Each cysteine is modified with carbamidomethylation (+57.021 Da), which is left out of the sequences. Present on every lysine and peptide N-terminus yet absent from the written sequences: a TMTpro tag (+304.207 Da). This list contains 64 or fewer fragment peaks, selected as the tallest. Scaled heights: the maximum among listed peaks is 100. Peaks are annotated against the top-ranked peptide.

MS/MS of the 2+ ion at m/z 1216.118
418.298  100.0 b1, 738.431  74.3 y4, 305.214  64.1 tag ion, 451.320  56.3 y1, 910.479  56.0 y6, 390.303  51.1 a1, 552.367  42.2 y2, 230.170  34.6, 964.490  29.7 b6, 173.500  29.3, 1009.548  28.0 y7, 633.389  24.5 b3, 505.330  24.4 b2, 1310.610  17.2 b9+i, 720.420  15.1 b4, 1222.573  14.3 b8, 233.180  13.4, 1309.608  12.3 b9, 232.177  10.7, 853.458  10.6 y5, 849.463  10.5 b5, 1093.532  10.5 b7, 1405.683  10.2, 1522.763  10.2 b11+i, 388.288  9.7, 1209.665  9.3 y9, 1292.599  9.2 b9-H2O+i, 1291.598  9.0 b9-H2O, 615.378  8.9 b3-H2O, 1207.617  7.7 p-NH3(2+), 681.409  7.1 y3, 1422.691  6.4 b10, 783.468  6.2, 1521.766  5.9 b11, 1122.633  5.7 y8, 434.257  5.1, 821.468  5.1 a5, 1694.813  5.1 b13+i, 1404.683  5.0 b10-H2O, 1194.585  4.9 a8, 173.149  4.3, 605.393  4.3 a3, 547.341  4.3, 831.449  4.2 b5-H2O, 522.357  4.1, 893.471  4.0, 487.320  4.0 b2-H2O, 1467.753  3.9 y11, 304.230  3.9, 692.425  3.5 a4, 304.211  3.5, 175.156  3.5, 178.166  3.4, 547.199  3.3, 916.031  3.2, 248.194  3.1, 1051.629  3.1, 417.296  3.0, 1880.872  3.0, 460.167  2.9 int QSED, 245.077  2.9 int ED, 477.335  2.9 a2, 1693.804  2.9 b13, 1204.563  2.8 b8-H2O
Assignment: ISQSEDEESIVGDGETK
Estimated confidence: 0.99
Runners-up: none in contention
PTMs: only the fixed ones | Chemical formula: C89[13C]14H169N21[15N]4O41 | Calculated mass: 2430.2259 Da | Share of listed intensity explained: 82% | Source protein: Stannin (Snn, P61808) | Protein positions: 41-57

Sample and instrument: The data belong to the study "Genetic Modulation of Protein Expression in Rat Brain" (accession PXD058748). The material is from Rattus norvegicus. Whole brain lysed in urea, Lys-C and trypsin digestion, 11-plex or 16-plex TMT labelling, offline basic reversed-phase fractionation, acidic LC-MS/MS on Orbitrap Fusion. Experimental condition: material: whole brain. enzyme=trypsin. Recorded with HCD fragmentation (instrument: Orbitrap Fusion).